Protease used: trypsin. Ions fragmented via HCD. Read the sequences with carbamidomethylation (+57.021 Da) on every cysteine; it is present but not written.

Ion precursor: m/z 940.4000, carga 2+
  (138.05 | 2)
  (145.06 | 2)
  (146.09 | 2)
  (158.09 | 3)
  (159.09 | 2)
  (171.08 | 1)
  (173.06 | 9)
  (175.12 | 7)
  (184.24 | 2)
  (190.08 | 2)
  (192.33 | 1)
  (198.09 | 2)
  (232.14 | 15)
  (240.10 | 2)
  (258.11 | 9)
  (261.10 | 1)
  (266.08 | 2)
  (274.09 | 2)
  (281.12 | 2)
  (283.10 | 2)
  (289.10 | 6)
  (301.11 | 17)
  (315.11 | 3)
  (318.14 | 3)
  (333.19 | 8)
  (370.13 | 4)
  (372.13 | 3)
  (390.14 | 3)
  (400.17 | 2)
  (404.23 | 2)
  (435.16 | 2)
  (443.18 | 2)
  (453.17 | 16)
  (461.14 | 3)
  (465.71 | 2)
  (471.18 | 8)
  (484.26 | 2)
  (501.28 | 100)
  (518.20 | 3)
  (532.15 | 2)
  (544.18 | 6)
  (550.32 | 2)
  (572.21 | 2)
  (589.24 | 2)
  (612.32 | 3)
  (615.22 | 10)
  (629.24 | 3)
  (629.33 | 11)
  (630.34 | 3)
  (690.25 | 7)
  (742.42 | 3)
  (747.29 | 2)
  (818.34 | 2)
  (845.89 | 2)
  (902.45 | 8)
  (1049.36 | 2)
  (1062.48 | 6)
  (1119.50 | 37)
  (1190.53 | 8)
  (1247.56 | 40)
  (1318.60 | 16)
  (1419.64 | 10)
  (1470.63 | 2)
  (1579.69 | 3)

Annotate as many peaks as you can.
{"y1 +R": 175.12, "y2 +G": 232.14, "y3 +T": 333.19, "y4 +A": 404.23, "y5 +P": 501.28, "y6 +Q": 629.33, "y7 +L": 742.42, "y8 +C": 902.45, "y9 +C": 1062.48, "y10 +G": 1119.50, "y11 +A": 1190.53, "y12 +G": 1247.56, "y13 +A": 1318.60, "y14 +T": 1419.64, "y15 +C": 1579.69, "b1 +(carb)-E": 173.06, "b2 +Q": 301.11, "b3 +C": 461.14, "b6 +TAG": 690.25, "y1-NH3": 158.09, "y5-NH3": 484.26, "y6-NH3": 612.32, "b2-H2O": 283.10, "b4-H2O": 544.18, "b5-H2O": 615.22, "a1": 145.06, "int QC-CO": 261.10, "int QC": 289.10, "int QCT-H2O": 372.13, "int QCT": 390.14}

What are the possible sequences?
(carb)-EQCTAGAGCCLQPATGR (0.99)

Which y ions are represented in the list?
y1, y2, y3, y4, y5, y6, y7, y8, y9, y10, y11, y12, y13, y14 and y15.

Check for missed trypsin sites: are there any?
No, none.

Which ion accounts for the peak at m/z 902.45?
The signal at m/z 902.45 is annotated y8: the last 8 residues (CLQPATGR), charge 1+.

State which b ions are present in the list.
b1, b2, b3 and b6.